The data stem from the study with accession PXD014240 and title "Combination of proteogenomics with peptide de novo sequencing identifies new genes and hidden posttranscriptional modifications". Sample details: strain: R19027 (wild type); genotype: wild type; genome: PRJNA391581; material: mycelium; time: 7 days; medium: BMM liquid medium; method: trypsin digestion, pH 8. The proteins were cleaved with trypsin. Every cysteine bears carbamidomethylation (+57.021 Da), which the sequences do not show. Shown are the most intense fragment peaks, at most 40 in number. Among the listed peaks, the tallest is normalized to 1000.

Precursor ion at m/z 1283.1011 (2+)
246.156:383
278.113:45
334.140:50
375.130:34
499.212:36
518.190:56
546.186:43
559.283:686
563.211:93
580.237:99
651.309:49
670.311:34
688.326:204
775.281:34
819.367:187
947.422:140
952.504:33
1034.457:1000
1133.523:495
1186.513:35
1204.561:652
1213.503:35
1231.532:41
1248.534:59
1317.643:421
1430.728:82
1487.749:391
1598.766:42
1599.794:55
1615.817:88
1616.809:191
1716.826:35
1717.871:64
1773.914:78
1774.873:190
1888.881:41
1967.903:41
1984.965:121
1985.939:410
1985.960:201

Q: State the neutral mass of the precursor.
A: 2564.188 Da. Working: subtract the proton mass 1.00728 from the m/z, then multiply by 2.

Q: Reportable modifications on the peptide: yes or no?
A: The answer is no.

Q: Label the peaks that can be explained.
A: 246.156 y2 +AR | 559.283 y5 +PTD | 688.326 y6 +E | 819.367 y7 +M | 947.422 y8 +Q | 1034.457 y9 +S | 1133.523 y10 +V | 1204.561 y11 +A | 1317.643 y12 +L | 1430.728 y13 +L | 1487.749 y14 +G | 1615.817 y15 +Q | 1985.960 y19 | 580.237 b5 | 670.311 y6-H2O | 334.140 b3-H2O | 563.211 b5-NH3 | 775.281 b7-NH3 | 1231.532 b12-NH3 | 278.113 internal-YN | 499.212 internal-PDGTQ

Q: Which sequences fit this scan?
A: STYNNPDGTQGLLAVSQMEPTDAR
Match probability: 99%